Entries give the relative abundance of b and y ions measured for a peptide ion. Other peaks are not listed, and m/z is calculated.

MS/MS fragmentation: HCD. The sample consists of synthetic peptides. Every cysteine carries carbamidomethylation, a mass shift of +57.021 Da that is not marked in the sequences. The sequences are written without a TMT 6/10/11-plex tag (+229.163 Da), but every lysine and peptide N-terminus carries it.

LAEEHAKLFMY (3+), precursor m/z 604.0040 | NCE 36
182.08	5	y1
313.12	5	y2
343.25	7	b1
405.22	80	b5^2
414.29	11	b2
440.74	35	b6^2
543.33	41	b3
569.82	1	y7^2
619.37	57	b7^2
672.38	100	b4
675.91	14	b8^2
749.45	11	b9^2
809.44	7	b5
880.47	4	b6
930.53	15	y5
1001.57	15	y6
1138.63	1	y7

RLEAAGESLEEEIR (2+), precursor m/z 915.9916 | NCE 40
175.12	95	y1
288.20	100	y2
386.27	29	b1
417.25	22	y3
478.77	19	b7^2
499.36	5	b2
522.29	28	b8^2
546.29	31	y4
578.83	12	b9^2
628.40	19	b3
643.35	34	b10^2
675.33	5	y5
699.44	4	b4
707.87	27	b11^2
770.47	6	b5
772.39	14	b12^2
788.41	6	y6
827.49	7	b6
828.94	6	b13^2
875.45	19	y7
956.54	21	b7
1043.57	16	b8
1061.51	11	y9
1132.55	13	y10
1156.65	9	b9
1203.59	27	y11
1285.69	14	b10
1332.63	13	y12
1414.74	14	b11
1445.71	20	y13
1543.78	15	b12

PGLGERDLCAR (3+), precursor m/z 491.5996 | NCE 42
175.12	92	y1
246.16	26	y2
260.14	1	y4^2
384.24	100	b2
395.70	22	y6^2
406.19	37	y3
420.25	9	b6^2
460.22	3	y7^2
477.76	81	b7^2
488.74	6	y8^2
497.33	36	b3
519.27	88	y4
534.31	19	b8^2
545.28	5	y9^2
554.35	40	b4
573.79	13	y10^2
614.32	22	b9^2
634.30	45	y5
683.39	17	b5

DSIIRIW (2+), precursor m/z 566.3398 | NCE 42
205.10	19	y1
318.18	9	y2
345.20	28	b1
407.75	62	b5^2
432.23	41	b2
464.29	3	b6^2
474.28	3	y3
545.31	100	b3
587.37	7	y4
658.40	34	b4
700.45	5	y5
787.48	61	y6

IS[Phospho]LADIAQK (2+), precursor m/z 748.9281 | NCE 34
343.25	85	b1
376.28	70	y1
504.33	44	y2
510.25	17	b2
575.37	62	y3
623.34	6	b3
688.46	100	y4
694.37	14	b4
803.48	31	y5
809.40	19	b5
874.52	44	y6
922.48	7	b6
987.60	35	y7
993.52	5	b7
1121.58	2	b8
1154.60	4	y8

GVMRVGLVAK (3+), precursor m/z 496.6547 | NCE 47
287.19	29	b1
337.20	15	b4^2
376.28	100	y1
386.26	95	b2
415.25	7	b6^2
447.31	88	y2
471.79	6	b7^2
486.33	3	y7^2
517.30	35	b3
521.33	5	b8^2
546.38	34	y3
659.47	7	y4
716.49	19	y5
815.56	8	y6
829.49	3	b6
942.58	3	b7

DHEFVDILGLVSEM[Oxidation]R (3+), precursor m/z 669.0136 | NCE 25
306.15	3	b3^2
322.15	2	y2
379.69	11	b4^2
429.22	7	b5^2
451.20	3	y3
460.75	2	y8^2
482.26	1	b2
486.73	100	b6^2
538.23	16	y4
543.28	43	b7^2
599.82	13	b8^2
611.30	3	b3
628.33	35	b9^2
637.30	17	y5
684.87	6	b10^2
734.41	2	b11^2
750.38	8	y6
758.37	3	b4
807.40	48	y7
857.44	3	b5
920.49	16	y8
972.46	9	b6
1033.57	2	y9
1085.55	5	b7
1148.60	5	y10
1198.63	1	b8
1255.65	2	b9

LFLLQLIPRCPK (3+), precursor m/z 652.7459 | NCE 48
343.25	77	b1
376.28	49	y1
443.76	14	y5^2
473.33	76	y2
490.32	85	b2
500.30	6	y6^2
556.84	7	y7^2
603.41	100	b3
633.36	29	y3
677.42	4	y9^2
716.49	62	b4
807.49	10	y11^2
844.55	55	b5
886.51	20	y5
957.63	11	b6
999.60	4	y6
1112.68	4	y7
1240.74	6	y8
1353.82	7	y9

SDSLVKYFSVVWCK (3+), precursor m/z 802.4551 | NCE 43
317.20	24	b1
376.28	74	y1
432.23	100	b2
519.26	52	b3
536.31	88	y2
544.84	72	b6^2
626.37	53	b7^2
632.35	70	b4
699.91	44	b8^2
722.39	84	y3
731.41	51	b5
743.42	77	b9^2
792.96	23	b10^2
821.45	45	y4
837.98	5	y9^2
842.49	14	b11^2
887.51	3	y10^2
920.52	12	y5
987.57	3	y12^2
1007.55	15	y6
1088.67	7	b6
1154.62	12	y7
1251.73	4	b7
1317.69	8	y8
1398.80	3	b8
1485.84	3	b9

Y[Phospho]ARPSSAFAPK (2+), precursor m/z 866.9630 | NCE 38
376.28	34	y1
473.20	10	b1
473.33	100	y2
544.24	5	b2
544.37	23	y3
595.28	4	b8^2
630.80	5	b9^2
700.34	17	b3
762.47	4	y5
1033.59	19	y8
1189.56	11	b8
1260.60	19	b9

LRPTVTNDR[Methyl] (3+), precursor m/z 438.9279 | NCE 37
189.13	100	y1
250.18	18	b2^2
304.16	6	y2
343.25	13	b1
349.23	3	b4^2
398.77	4	b5^2
408.71	3	y7^2
418.20	17	y3
449.29	5	b6^2
506.31	13	b7^2
519.25	57	y4
563.82	31	b8^2
618.32	20	y5
719.37	11	y6
816.42	19	y7
972.52	3	y8

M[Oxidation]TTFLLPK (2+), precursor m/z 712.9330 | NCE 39
376.28	13	y1
377.21	5	b1
473.33	100	y2
478.25	2	b2
579.30	3	b3
586.41	16	y3
699.50	6	y4
726.37	4	b4
839.45	6	b5
846.57	5	y5
947.61	8	y6
952.54	4	b6
1048.66	3	y7